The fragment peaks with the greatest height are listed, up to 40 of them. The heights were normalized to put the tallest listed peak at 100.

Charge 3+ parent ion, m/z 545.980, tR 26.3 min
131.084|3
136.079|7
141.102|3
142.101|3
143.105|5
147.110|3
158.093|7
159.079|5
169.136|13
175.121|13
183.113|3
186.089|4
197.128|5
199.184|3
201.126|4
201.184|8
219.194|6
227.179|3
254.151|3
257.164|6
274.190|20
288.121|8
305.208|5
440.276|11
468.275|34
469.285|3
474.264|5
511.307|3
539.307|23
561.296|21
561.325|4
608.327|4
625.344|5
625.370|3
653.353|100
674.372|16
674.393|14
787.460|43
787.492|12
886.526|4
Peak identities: 175.121 y1 +R; 274.190 y2 +V; 474.264 y4 +AE; 561.296 y5 +S; 674.393 y6 +L; 787.460 y7 +L; 886.526 y8 +V; 468.275 b1 +[iTRAQ8plex]-Y; 539.307 b2 +A; 653.353 b3 +N; 158.093 y1-17; 257.164 y2-17; 440.276 a1; 511.307 a2; 625.370 a3; 197.128 PV internal; 305.208 tag ion
Assignment: [iTRAQ8plex]-YANPVLLSAEVR
Confidence in the match: 0.99
Modifications: an iTRAQ 8-plex tag on the N-terminus | Formula: C67[13C]7H122N19[15N]O21 | Calculated monoisotopic mass: 1634.9299 Da | Intensity explained: 72% | Bonds covered: 10 of 11 | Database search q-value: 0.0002 | From protein: Heat shock 70 kDa protein (Ahy_B09g094800, A0A444XCH2) | Position in protein: 761-772 | Observed mass: 1634.918 Da | Order not fixed by the main ion series: A9-E10

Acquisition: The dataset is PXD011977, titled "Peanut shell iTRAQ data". The specimen is from Arachis hypogaea. Sample details: run type: fraction series; material: shell; extract: high-pH reversed-phase peptide fraction; itraq channels: mixed treatment conditions. Proteolytic enzyme: trypsin. MS instrument: TripleTOF 5600.